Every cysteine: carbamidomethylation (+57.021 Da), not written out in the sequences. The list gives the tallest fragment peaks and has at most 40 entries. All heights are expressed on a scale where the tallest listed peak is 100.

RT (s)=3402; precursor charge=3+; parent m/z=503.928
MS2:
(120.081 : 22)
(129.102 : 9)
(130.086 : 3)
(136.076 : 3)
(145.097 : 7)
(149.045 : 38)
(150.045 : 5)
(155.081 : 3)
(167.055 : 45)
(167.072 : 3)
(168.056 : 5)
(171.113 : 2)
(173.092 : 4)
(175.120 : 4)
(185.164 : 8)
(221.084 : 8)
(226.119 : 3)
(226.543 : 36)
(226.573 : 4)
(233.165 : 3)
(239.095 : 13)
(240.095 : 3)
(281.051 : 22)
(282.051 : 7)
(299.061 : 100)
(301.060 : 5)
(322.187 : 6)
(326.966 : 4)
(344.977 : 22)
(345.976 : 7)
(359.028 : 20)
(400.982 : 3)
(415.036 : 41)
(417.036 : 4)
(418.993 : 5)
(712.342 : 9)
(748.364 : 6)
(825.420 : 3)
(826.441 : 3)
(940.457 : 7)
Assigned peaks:
mz,ion
175.120,y1
322.187,y2
226.119,y3^2+
712.342,y6
825.420,y7
940.457,y8
185.164,a2
120.081,imm. F
First choice: VLDNKDIGGFEFR - 90%
PTMs: none; Formula: C68H104N18O21; Calculated monoisotopic mass: 1508.7623 Da; Share of listed intensity explained: 12%; Cleavages seen: 6 of 12; From protein: 3-isopropylmalate dehydrogenase (FOMPIDRAFT_1025558, S8FBQ9); Observed mass: 1508.762 Da

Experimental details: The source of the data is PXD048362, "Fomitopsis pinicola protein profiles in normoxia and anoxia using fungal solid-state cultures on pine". Species of origin: Fomitopsis pinicola. Enzyme: trypsin. The mass spectrometer was Orbitrap Exploris 480.